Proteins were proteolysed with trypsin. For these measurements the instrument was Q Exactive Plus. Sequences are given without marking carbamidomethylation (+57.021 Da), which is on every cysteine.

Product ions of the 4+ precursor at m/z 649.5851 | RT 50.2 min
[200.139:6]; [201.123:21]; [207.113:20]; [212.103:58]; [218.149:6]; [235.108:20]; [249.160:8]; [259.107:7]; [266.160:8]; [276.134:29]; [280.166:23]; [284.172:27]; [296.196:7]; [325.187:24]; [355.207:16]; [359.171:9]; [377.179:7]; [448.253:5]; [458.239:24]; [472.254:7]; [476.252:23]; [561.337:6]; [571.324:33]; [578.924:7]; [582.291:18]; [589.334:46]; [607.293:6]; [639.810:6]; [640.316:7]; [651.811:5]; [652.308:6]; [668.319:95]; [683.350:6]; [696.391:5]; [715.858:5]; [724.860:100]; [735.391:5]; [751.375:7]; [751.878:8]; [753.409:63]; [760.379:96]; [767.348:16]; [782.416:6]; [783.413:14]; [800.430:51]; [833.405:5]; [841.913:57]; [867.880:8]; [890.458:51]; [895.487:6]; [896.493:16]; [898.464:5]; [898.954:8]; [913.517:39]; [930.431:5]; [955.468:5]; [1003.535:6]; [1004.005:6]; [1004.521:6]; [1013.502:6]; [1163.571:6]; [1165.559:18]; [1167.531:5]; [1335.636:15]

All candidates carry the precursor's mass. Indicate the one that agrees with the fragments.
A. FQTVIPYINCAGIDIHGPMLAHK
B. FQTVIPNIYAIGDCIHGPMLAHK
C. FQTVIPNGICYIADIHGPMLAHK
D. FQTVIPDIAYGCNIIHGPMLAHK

Option: B; peptide: FQTVIPNIYAIGDCIHGPMLAHK. Matched b and y ions by option: 13 for A, 23 for B, 14 for C and 12 for D.

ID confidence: very strong, 99%
Peaks accounted for: 201.123 = internal TV, 207.113 = internal YA-CO, 212.103 = internal PN, 235.108 = internal YA, 259.107 = b2-NH3, 266.160 = y2-H2O, 276.134 = b2, 284.172 = y2, 325.187 = internal IPN, 355.207 = y3, 359.171 = b3-H2O, 377.179 = b3, 448.253 = a4, 458.239 = b4-H2O, 476.252 = b4, 561.337 = a5, 571.324 = b5-H2O, 582.291 = y10²⁺, 589.334 = b5, 639.810 = y11²⁺, 640.316 = y11²⁺ 13C, 668.319 = y12²⁺, 696.391 = y6, 715.858 = y13-H2O²⁺, 724.860 = y13²⁺, 751.375 = y14-H2O²⁺, 751.878 = y14-NH3²⁺, 753.409 = y7, 760.379 = y14²⁺, 782.416 = b7-H2O, 783.413 = b7-NH3, 800.430 = b7, 833.405 = y15-NH3²⁺, 841.913 = y15²⁺, 890.458 = y8, 895.487 = b8-H2O, 896.493 = b8-NH3, 898.464 = y16²⁺, 913.517 = b8, 955.468 = y17²⁺, 1003.535 = y9, 1004.005 = y18²⁺, 1163.571 = y10, 1335.636 = y12